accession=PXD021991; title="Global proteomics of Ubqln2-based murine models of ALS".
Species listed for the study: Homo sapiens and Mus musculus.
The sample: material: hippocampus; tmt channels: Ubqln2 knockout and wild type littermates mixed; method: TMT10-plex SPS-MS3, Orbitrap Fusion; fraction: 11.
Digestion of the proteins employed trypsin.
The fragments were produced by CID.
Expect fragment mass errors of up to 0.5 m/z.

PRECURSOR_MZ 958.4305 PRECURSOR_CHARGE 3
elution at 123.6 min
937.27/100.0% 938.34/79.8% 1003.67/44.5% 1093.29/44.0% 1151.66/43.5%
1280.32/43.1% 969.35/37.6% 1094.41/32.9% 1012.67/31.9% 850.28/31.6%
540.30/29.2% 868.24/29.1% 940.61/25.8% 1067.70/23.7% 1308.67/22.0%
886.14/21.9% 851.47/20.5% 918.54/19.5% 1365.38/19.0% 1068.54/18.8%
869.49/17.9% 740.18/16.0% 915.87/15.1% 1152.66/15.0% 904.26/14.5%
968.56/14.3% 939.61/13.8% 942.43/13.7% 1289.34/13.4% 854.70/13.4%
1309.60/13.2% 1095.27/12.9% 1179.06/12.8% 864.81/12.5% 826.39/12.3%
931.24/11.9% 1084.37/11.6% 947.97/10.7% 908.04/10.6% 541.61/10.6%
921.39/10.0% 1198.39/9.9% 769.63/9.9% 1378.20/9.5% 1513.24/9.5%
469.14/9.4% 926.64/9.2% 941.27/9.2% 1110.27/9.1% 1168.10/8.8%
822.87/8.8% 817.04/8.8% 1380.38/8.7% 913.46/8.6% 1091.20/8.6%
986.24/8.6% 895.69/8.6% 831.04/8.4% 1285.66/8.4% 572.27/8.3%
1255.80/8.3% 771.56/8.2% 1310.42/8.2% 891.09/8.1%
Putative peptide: [Acetyl]-SAGGPC[Carbamidomethyl]PAGAGGGPGGSSC[Carbamidomethyl]PVGVSPGGVSMFR, 90%
Modified residues: acetylation on the N-terminus, carbamidomethylation on C6 and carbamidomethylation on C19
Theoretical neutral mass: 2872.2691 Da
Precursor error: +0.2 ppm
Bond coverage: 10 of 31
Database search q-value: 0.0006
From protein: Golgi-associated PDZ and coiled-coil motif-containing protein (Gopc, Q8BH60)
Location: 2-33
Peaks accounted for: 540.30 (y4), 850.28 (y8), 937.27 (y9 +S), 469.14 (y9 2+), 1093.29 (y11 +GV), 869.49 (y18 2+), 1003.67 (y22 2+), 1067.70 (y24 2+ +GA), 1151.66 (y26 2+ +PA), 1280.32 (y28 2+ +PC[Carbamidomethyl]), 1308.67 (y29 2+ +G), 572.27 (b6), 740.18 (b8 +PA), 868.24 (b10 +GA), 891.09 (b21 2+), 969.35 (b23 2+ +GV), 1012.67 (b24 2+ +S), 851.47 (y8 M+1), 1094.41 (y11 M+1)